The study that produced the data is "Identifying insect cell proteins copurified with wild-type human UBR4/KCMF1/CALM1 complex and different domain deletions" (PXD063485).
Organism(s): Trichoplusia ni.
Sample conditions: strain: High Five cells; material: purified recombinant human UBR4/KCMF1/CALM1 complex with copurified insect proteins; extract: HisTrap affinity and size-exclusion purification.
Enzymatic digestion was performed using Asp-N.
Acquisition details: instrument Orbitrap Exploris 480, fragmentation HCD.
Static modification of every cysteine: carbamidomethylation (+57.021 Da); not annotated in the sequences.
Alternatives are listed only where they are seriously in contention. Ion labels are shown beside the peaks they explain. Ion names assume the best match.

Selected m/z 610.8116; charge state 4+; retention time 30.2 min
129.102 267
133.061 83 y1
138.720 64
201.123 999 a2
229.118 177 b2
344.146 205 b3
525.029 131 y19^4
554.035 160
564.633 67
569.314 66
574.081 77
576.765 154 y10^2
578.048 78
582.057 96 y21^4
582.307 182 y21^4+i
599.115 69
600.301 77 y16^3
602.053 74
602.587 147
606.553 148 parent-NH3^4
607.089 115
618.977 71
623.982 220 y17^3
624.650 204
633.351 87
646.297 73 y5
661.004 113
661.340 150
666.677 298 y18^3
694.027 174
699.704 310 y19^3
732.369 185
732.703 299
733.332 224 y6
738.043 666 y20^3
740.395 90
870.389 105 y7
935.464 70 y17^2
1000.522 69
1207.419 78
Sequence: DIDVKAARPGKHGPQHSMRPEN (prob. 90%)
Modifications: none
Precursor error: -0.7 ppm
Matched intensity: 61%
Bond coverage: 11 of 21
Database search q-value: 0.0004
Observed mass: 2439.217 Da
Order not shown by the fragments: A7-H12, G13-Q15, M18-E21